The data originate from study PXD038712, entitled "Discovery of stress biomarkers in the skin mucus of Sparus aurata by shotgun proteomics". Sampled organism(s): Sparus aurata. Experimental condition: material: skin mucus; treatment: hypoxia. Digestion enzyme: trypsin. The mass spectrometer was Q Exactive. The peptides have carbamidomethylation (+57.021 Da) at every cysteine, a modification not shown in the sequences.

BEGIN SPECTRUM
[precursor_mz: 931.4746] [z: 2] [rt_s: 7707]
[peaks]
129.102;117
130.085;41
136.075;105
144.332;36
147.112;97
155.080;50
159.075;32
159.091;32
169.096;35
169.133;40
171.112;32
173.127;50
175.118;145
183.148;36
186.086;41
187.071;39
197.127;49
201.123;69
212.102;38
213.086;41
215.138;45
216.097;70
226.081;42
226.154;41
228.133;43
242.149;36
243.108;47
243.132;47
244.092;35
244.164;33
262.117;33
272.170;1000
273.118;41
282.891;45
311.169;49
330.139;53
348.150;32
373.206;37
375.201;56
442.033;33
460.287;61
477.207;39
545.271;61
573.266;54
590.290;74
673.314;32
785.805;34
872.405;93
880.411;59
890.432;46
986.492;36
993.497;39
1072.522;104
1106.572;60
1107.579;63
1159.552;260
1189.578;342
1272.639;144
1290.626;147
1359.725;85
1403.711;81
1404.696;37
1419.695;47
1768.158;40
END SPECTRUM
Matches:
1. ISQNFLSSINEEIDPR	very likely, 90%
Modifications: none | Chemical formula: C80H128N22O29 | Error: +6.9 ppm | Explained intensity: 53% | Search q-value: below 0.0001 | Source protein: ABR activator of RhoGEF and GTPase (ABR, A0A671YJU5) | Organism: Sparus aurata | Order not fixed by the main ion series: I1-S2, Q3-N4, S8-I9, N10-D14
Ion assignments: {"y1": 175.118, "y2": 272.170, "y7": 872.405, "y9": 1072.522, "y10": 1159.552, "y11": 1272.639, "y12": 1419.695, "b2": 201.123, "b5": 590.290, "b3-18": 311.169, "b5-17": 573.266, "a2": 173.127, "int(DP)": 213.086, "int(EI-28)": 215.138, "int(SQ)": 216.097, "int(NE-18)": 226.081, "int(IN)": 228.133, "int(QN)": 243.108, "int(EI)": 243.132, "int(NE)": 244.092, "int(NF)": 262.117, "int(SQN)": 330.139, "int(NFL)": 375.201, "int(SQNF)": 477.207}
Apparently also in the isolation window: DASGQLTPTTWEDALTR (2+), giving b2 187.071, y4 460.287, b7 673.314, y7 890.432, y10 1189.578, y11 1290.626, y12 1403.711